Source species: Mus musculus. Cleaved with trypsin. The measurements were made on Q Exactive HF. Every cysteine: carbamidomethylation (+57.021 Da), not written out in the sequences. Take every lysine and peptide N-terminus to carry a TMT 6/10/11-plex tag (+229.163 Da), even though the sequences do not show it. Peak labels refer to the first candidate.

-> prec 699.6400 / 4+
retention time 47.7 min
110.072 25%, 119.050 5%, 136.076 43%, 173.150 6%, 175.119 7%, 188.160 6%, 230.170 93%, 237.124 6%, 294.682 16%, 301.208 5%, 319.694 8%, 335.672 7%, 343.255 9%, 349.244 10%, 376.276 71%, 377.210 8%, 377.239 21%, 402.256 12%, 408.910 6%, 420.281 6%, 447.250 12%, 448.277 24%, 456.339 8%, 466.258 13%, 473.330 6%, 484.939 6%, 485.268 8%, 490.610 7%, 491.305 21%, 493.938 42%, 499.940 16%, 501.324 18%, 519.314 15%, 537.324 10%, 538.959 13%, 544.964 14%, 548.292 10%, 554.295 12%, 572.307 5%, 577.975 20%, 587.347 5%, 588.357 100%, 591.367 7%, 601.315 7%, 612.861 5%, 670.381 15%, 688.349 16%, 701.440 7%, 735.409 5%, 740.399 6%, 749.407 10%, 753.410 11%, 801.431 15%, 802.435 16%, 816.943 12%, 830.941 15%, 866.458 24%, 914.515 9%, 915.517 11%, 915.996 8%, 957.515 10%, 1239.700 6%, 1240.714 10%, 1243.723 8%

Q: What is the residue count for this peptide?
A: It contains 19 residues.

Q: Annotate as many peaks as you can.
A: y1 = 376.28; y2 = 491.31; y3 = 588.36; y3++ = 294.68; y4 = 701.44; b1 = 301.21; b2 = 402.26; b3 = 501.32; b4++ = 319.69; b5 = 753.41; b5++ = 377.21; b7++ = 612.86; b7+++ = 408.91; b8+++ = 447.25; b9+++ = 466.26; b10++ = 749.41; b10+++ = 499.94; b11++ = 830.94; b11+++ = 554.30; b12++ = 866.46; b12+++ = 577.98; b13++ = 916.00; b10-H2O++ = 740.40; b14-H2O++ = 957.52; a3 = 473.33; Imm-H = 110.07; Imm-Y = 136.08; tag ion = 230.17

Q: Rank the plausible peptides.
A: ATVHDNKDGTYAVTYIPDK - confident